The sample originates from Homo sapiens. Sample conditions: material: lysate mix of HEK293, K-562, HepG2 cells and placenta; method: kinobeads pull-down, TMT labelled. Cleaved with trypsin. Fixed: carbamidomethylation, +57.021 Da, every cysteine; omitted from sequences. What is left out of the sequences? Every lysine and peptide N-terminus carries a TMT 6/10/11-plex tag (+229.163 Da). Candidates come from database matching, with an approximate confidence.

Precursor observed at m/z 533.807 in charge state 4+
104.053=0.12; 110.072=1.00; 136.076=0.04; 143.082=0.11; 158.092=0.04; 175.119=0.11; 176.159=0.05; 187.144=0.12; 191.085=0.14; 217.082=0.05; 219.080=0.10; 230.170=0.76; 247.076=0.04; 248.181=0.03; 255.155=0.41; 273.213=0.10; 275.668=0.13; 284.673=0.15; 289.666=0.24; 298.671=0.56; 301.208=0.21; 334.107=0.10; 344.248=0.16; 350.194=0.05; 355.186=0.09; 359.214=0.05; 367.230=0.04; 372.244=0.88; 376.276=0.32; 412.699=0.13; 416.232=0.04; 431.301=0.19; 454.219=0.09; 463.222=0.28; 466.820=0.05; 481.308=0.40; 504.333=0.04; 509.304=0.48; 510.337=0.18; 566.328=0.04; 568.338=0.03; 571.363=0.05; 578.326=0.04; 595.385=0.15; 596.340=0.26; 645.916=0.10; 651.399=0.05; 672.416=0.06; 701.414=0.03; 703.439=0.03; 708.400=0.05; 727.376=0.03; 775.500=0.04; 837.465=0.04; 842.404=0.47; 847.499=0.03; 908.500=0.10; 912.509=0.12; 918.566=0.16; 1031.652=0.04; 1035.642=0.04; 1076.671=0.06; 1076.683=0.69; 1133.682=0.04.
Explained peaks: y1 +K (376.276) | y4^2+ +GAK (431.301) | y5^2+ +A (466.820) | y6^2+ +S (510.337) | y7 +G (1076.683) | y8^2+ +L (595.385) | y9^2+ +T (645.916) | b1 +A (301.208) | b2 +A (372.244) | b3 +H (509.304) | b3^2+ (255.155) | b4 +S (596.340) | b4^2+ (298.671) | b5 +M (727.376) | b6 +D (842.404) | b4-H2O (578.326) | b4-H2O^2+ (289.666) | b5-H2O^2+ (355.186) | b6-H2O^2+ (412.699) | b7-H2O^2+ (463.222) | a1 (273.213) | a2 (344.248) | a3 (481.308) | a4 (568.338) | internal SM-CO (191.085) | internal DT (217.082) | internal SM (219.080) | internal MD (247.076) | internal SMD (334.107) | imm M (104.053) | imm H (110.072) | cleaved tag (230.170)
Match: AAHSMDTLGSAGAKK
Posterior probability: 99%
Calculated mass: 2131.2028 Da
Share of listed intensity explained: 81%
Protein's organism: Homo sapiens
Measured neutral mass: 2131.199 Da
Residues whose order the peaks leave open: G12-K14